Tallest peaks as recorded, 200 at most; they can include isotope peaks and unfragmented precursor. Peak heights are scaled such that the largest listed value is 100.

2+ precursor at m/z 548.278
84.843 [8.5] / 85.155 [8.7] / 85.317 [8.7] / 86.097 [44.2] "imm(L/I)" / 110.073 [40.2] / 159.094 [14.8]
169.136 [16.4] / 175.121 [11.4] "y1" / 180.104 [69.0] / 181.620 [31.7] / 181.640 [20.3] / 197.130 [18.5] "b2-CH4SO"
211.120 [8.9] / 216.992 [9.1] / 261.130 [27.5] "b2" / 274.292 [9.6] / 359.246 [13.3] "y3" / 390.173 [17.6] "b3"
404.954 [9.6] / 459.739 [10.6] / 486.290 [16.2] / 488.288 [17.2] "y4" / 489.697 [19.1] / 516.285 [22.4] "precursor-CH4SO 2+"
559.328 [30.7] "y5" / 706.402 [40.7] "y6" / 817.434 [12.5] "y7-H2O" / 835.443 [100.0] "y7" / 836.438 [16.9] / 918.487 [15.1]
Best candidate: LM[Oxidation]EFAEALR
Estimated confidence: firm, 99%
Competing matches: none
Calculated mass: 1094.5430 Da
Share of listed intensity explained: 52%
Backbone bonds with an ion: 6 of 8
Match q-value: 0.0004
Precursor neutral mass: 1094.541 Da

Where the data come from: The sample comes from Arabidopsis thaliana. Recorded for this sample: genotype: DCS3 overexpression (HA tag); treatment: immunoprecipitation bait DCS3 (HA tag). Protease for the digest: trypsin. Acquisition: HCD on Orbitrap Fusion.